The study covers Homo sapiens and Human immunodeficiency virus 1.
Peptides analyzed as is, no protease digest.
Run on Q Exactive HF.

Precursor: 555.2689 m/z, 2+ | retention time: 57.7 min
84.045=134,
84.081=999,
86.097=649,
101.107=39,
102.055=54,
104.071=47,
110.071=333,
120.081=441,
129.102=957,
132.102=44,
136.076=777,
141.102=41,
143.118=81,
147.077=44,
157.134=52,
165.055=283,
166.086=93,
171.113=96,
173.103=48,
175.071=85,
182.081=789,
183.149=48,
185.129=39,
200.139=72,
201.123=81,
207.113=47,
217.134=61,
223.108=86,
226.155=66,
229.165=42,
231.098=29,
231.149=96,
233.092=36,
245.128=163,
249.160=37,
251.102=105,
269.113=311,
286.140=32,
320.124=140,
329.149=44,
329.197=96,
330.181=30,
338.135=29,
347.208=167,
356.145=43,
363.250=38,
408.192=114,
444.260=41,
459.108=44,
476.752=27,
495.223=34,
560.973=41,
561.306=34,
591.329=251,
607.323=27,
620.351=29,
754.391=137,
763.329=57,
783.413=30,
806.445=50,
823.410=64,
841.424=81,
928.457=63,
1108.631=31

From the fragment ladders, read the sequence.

Precursor m/z = 555.2689, charge = 2+, neutral mass = 1108.523 Da.

Take water plus a proton (19.018) as the start and read the y series from the C-terminus:
y1 182.081: +163.063 = Y
y2 269.113: +87.032 = S
y3 356.145: +87.032 = S
y? 763.329: +407.184 = a gap (residues unknown)
Step from the final y ion to the whole peptide (MH+): 346.20 = a gap (residues unknown)

Series: b; read from: N-terminus; start: a proton (1.007):
b2 200.139: +199.132 = tentatively A + K, order unknown
b3 347.208: +147.069 = F
b4 444.260: +97.052 = P
b5 591.329: +147.069 = F
b6 754.391: +163.062 = Y
b7 841.424: +87.033 = S
b8 928.457: +87.033 = S
Going from the last b ion to the whole peptide (MH+ minus water): 163.06 = Y

So far the sequence reads [gap 199.132]FPFYSSY, with masses in place of the unread parts.

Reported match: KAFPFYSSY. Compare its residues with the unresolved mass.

KA accounts for the 199.132 gap (calc. 199.132).
The peptide's calculated mass is 1108.523 Da.

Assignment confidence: near certain, 99%
Annotated peaks: 84.08 (imm. K-NH3); 101.11 (a(1)); 120.08 (imm. F); 136.08 (imm. Y); 182.08 (y(1)); 200.14 (b(2)); 251.10 (y(2)-H2O); 269.11 (y(2)); 329.20 (b(3)-H2O); 330.18 (b(3)-NH3); 338.14 (y(3)-H2O); 347.21 (b(3)); 356.15 (y(3)); 408.19 (PFY internal); 444.26 (b(4)); 495.22 (PFYS internal); 591.33 (b(5)); 754.39 (b(6)); 763.33 (y(6)); 823.41 (b(7)-H2O); 841.42 (b(7)); 928.46 (b(8))